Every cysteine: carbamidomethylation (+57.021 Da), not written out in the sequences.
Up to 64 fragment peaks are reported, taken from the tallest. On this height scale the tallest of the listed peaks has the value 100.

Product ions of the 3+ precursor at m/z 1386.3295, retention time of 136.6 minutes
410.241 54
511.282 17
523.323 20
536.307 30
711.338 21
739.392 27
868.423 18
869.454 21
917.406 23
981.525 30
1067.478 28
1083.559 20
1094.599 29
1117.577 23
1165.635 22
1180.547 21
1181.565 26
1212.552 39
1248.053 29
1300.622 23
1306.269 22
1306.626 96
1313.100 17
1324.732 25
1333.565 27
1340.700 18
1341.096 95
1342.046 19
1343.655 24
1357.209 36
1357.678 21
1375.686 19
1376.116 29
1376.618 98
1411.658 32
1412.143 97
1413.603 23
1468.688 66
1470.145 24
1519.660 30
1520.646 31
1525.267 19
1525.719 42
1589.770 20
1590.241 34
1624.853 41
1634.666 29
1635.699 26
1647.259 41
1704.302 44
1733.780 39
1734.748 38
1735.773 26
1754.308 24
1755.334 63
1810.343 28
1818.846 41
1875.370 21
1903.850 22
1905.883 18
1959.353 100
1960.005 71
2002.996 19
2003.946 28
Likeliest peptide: LQPALQTLDELLAAGEAGTFDVAVVDADKENCTAYYER 60%
Measured neutral mass: 4155.967 Da
Peak annotations:
b34-H2O++	1755.33
b4	410.24
y26++	1411.66
y12	1519.66
y13	1634.67
y25++	1376.12
y10	1333.57
y16	1903.85
b5	523.32
b31-NH3++	1589.77

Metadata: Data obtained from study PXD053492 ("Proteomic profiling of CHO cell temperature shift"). This sample is of Cricetulus griseus origin. Conditions of this sample: strain: CHO-K1 (monoclonal antibody producing); material: cells; medium: SFM-II; treatment: temperature shift to 31 °C. Enzyme used for proteolysis: trypsin. Peptides were fragmented with HCD and the spectra were recorded on Orbitrap Eclipse.